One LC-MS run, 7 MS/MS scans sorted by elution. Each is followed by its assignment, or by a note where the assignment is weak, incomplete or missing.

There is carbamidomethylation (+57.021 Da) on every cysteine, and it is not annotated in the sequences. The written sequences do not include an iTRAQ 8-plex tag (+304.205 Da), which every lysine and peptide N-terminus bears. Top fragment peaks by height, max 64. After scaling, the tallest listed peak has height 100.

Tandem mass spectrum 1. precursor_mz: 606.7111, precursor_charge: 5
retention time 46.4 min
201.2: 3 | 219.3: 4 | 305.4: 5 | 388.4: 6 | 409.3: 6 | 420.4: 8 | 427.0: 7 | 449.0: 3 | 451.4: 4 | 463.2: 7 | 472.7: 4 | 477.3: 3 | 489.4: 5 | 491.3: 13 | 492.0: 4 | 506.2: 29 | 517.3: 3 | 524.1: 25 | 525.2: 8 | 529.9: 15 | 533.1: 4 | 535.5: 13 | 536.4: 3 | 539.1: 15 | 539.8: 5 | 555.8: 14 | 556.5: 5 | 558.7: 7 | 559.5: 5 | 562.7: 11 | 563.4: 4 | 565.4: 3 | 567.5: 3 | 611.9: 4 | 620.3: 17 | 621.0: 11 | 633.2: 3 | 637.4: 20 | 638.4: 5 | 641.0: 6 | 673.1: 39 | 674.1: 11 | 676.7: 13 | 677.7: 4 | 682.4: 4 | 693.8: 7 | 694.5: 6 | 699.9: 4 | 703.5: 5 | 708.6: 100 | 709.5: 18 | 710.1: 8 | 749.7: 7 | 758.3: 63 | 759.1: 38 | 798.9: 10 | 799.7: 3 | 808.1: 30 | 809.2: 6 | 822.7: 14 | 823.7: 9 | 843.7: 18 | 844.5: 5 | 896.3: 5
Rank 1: DKEEEM(+15.99)EVAMQKIDSM(+31.99)R
Conf.: 50%
Alternative assignments: DKEEEM(+15.99)EVAM(+31.99)QKIDSMR (confidence 40%)
The doubt is over which residue is modified.
Peak annotations for the leading candidate: b1+ at 420.4, b3++ at 491.3, b4++ at 555.8, b5++ at 620.3, y8++ at 673.1, y9++ at 708.6, y10++ or b7++ at 758.3, b8-H2O++ at 798.9, b8++ at 808.1, y11++ at 822.7, b9++ at 843.7

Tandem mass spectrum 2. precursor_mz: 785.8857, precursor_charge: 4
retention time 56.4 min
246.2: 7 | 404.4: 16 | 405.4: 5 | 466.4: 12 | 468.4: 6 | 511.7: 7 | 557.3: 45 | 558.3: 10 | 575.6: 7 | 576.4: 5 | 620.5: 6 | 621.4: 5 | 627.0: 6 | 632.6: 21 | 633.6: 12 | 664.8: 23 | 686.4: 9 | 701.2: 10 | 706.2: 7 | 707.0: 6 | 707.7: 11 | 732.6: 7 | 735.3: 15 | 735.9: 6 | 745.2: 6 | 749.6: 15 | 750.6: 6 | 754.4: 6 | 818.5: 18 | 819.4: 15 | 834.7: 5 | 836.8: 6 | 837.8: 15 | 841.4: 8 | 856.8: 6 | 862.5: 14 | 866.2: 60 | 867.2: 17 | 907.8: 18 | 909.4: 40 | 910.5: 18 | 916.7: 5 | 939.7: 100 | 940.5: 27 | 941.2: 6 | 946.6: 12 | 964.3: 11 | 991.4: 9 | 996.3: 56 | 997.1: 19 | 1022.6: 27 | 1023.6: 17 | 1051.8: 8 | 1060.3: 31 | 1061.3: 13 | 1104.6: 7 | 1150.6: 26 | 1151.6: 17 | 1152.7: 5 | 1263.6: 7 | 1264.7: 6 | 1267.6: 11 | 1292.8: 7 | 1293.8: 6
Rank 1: VTDECIQIMGGM(+31.99)GFM(+15.99)KEPGVER
Conf.: 50%
Alternative assignments: VTDECIQIM(+15.99)GGMGFM(+31.99)KEPGVER (confidence 25%); VTDECIQIM(+15.99)GGM(+31.99)GFMKEPGVER (confidence 15%)
The doubt is over which residue is modified.
Peak annotations for the leading candidate: b1+ at 404.4, b1+ M+1 at 405.4, y5+ at 557.3, y5+ M+1 at 558.3, b3+ at 620.5, b8++ at 632.6, y6+ at 686.4, b4+ at 749.6, b4+ M+1 at 750.6, b5+ at 909.4, b5+ M+1 at 910.5, y14++ at 939.7, y15++ at 996.3, b6+ at 1022.6, b6+ M+1 at 1023.6, y16++ at 1060.3, b7+ at 1150.6, b7+ M+1 at 1151.6, b17++ at 1292.8

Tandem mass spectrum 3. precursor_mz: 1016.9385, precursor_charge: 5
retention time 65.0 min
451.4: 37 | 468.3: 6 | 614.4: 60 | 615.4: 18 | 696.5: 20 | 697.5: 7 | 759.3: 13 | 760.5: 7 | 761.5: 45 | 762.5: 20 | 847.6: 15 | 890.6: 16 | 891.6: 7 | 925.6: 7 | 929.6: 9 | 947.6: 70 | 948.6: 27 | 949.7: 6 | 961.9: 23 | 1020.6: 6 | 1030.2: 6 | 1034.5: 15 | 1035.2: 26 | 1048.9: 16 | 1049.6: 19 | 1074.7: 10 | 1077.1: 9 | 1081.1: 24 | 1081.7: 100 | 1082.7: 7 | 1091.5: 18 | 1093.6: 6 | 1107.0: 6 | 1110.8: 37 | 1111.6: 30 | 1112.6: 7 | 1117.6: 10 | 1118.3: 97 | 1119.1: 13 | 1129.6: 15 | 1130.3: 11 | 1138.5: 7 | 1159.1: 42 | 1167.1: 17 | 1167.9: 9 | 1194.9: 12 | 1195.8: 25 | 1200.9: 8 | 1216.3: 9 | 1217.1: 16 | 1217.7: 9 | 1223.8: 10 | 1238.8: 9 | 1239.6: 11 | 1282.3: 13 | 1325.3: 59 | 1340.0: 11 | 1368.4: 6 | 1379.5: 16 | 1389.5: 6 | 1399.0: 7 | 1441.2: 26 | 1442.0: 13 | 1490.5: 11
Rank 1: YIDQEELNKTKPIWTRNPDDITQEEYGEFYK at M+1
Conf.: 90%
Alternative assignments: none close
Peak annotations: y1+ at 451.4, b1+ at 468.3, y2+ at 614.4, y2+ M+1 at 615.4, b3+ at 696.5, b3+ M+1 at 697.5, y3+ at 761.5, y3+ M+1 at 762.5, y4+ at 890.6, y4+ M+1 at 891.6, y5-H2O+ at 929.6, y5+ at 947.6, y5+ M+1 at 948.6, y6-NH3+ at 1093.6, y6+ at 1110.8, y6+ M+1 at 1111.6, b11++ at 1138.5, b7+ at 1195.8, y7+ at 1239.6

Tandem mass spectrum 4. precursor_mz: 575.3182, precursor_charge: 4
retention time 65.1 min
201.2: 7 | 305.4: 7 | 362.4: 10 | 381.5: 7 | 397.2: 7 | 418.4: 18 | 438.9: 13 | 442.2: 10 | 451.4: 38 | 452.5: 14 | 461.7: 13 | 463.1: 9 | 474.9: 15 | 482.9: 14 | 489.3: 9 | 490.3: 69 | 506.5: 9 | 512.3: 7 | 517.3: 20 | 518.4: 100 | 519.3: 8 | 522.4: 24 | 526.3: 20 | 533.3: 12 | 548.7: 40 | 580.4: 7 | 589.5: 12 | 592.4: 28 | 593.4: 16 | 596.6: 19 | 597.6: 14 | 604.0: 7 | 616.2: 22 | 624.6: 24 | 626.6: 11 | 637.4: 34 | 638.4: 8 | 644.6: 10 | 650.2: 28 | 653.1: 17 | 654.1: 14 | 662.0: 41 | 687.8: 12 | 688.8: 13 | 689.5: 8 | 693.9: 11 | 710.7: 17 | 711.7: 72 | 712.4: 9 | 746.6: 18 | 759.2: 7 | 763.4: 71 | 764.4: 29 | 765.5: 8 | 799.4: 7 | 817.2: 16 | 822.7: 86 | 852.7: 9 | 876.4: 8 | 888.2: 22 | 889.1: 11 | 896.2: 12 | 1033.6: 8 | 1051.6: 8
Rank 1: GQFS(-18.01)TDELVAEVEKR
Conf.: 40%
Alternative assignments: GQFST(-18.01)DELVAEVEKR (confidence 35%); GQFSTD(-18.01)ELVAEVEKR (confidence 10%)
The doubt is over which residue is modified.
Peak annotations for the leading candidate: b1+ at 362.4, y4++ at 418.4, y5++ at 482.9, b2+ at 490.3, b7-H2O++ at 517.3, y6++ at 518.4, b7++ at 526.3, y13+++ at 604.0, y8++ at 624.6, b3+ at 637.4, b3+ M+1 at 638.4, y9++ at 688.8, y10++ at 746.6, y12-H2O++ at 822.7, b7+ at 1051.6

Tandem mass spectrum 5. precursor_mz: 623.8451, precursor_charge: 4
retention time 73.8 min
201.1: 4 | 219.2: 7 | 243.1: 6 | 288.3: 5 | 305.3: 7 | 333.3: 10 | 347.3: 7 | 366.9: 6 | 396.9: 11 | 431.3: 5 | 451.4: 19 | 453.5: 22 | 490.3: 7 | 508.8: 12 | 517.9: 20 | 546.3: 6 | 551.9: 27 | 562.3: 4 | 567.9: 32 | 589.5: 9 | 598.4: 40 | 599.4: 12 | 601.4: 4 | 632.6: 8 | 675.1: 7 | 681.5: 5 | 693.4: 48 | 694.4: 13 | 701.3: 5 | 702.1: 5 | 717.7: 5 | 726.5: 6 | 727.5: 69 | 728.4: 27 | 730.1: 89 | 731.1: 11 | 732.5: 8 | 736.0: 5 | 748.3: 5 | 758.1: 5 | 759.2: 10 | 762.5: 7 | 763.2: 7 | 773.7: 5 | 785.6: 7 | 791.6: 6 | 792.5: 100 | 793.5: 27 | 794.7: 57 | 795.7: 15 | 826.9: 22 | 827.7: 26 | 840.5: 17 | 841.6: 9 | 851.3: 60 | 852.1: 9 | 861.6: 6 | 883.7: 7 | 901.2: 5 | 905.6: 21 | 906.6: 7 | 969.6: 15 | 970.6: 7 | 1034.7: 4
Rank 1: AD(-18.01)GYVLEGKELEFYLR
Conf.: 85%
Alternative assignments: none close
Mass error: -2.4 ppm
Peak annotations: y2+ at 288.3, b5++ at 396.9, y3+ at 451.4, b6++ at 453.5, b7++ at 517.9, b8++ at 546.3, y11+++ at 567.9, y4+ at 598.4, y4+ M+1 at 599.4, b4+ at 693.4, b4+ M+1 at 694.4, y5+ at 727.5, y5+ M+1 at 728.4, y9++ at 730.1, b9++ at 762.5, b5+ at 792.5, b5+ M+1 at 793.5, y10++ at 794.7, b10++ at 826.9, y6+ at 840.5, y6+ M+1 at 841.6, y11++ at 851.3, b11++ at 883.7, b6+ at 905.6, b6+ M+1 at 906.6, y7+ at 969.6, y7+ M+1 at 970.6, b7+ at 1034.7

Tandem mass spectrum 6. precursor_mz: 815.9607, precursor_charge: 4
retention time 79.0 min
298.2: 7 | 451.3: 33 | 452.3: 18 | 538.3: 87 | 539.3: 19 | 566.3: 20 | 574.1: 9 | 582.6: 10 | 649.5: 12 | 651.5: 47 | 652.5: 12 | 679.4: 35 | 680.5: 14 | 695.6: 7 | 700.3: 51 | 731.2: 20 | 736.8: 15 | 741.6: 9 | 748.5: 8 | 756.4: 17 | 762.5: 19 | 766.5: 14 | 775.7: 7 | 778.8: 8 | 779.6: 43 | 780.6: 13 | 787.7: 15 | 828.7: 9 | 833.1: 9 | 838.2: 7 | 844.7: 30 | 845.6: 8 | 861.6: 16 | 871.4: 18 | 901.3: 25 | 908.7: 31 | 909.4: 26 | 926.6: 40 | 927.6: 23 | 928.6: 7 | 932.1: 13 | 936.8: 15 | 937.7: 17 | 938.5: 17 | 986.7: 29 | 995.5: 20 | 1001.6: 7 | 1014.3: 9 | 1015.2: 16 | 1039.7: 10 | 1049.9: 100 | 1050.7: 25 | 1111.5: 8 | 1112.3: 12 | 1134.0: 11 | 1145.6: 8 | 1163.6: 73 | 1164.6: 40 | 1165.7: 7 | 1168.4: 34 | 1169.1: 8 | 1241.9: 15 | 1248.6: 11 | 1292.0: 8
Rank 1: FNISN(+0.98)GGPAPEAITDKIFQISK
Conf.: 95%
Alternative assignments: none close
Mass error: -2.6 ppm
Peak annotations: y1+ at 451.3, y2+ at 538.3, y2+ M+1 at 539.3, b2+ at 566.3, y3+ at 651.5, y3+ M+1 at 652.5, b3+ at 679.4, b3+ M+1 at 680.5, b11++ at 695.6, y13+++ at 700.3, b12++ at 731.2, y7++ at 736.8, b4-H2O+ at 748.5, y15+++ at 756.4, y4-NH3+ at 762.5, b4+ at 766.5, y4+ at 779.6, y4+ M+1 at 780.6, b13++ at 787.7, b14++ at 838.2, y9++ at 844.7, y19+++ at 861.6, y10++ at 901.3, y5+ at 926.6, y5+ M+1 at 927.6, y11++ at 936.8, b7+ at 995.5, y6+ at 1039.7, y13++ at 1049.9, b16++ at 1111.5, b9-H2O+ at 1145.6, b9+ at 1163.6, b9+ M+1 at 1164.6, b17++ at 1168.4, b18++ at 1241.9, y18++ at 1248.6, y19++ at 1292.0

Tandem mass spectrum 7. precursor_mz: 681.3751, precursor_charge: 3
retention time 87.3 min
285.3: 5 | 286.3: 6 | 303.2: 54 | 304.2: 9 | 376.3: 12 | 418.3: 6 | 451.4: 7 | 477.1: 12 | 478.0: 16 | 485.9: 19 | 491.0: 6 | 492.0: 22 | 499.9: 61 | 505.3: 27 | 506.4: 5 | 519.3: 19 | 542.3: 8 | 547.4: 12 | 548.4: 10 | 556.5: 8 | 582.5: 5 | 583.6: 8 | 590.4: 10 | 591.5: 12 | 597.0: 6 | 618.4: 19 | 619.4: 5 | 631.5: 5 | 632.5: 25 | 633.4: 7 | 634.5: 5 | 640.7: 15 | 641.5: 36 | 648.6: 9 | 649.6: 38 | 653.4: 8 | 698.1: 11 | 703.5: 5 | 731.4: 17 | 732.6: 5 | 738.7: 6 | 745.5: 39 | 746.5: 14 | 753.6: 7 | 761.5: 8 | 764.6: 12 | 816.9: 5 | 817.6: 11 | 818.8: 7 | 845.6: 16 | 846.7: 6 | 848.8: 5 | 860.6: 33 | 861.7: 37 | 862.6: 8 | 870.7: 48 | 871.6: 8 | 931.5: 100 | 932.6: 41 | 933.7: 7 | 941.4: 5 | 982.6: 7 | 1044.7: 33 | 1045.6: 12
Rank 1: AEIINH(+15.99)LADLLTDQR
Conf.: 70%
Alternative assignments: none close
Peak annotations: y2-H2O+ at 285.3, y2-NH3+ at 286.3, y2+ at 303.2, b1+ at 376.3, y3+ at 418.3, b6++ at 499.9, b2+ at 505.3, b2+ M+1 at 506.4, y4+ at 519.3, b7-H2O++ at 547.4, b7++ or y14+++ at 556.5, a3+ or y10-H2O++ at 590.4, b3+ at 618.4, b3+ M+1 at 619.4, y5+ at 632.5, y5+ M+1 at 633.4, b9++ at 649.6, a4+ at 703.5, b4+ at 731.4, y6+ at 745.5, y6+ M+1 at 746.5, b5+ at 845.6, b5+ M+1 at 846.7, y7+ at 860.6, b13-H2O++ at 861.7, b13++ at 870.7, y8+ at 931.5, y8+ M+1 at 932.6, y9+ at 1044.7, y9+ M+1 at 1045.6

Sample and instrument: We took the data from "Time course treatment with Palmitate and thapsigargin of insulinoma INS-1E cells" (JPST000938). The material is from Rattus rattus. Sample details: material: INS-1E insulinoma cells; strain: INS-1E. Proteolysis: trypsin. Spectra were recorded on LTQ Orbitrap Velos using CID fragmentation. Fragment m/z values are accurate only to about 0.5.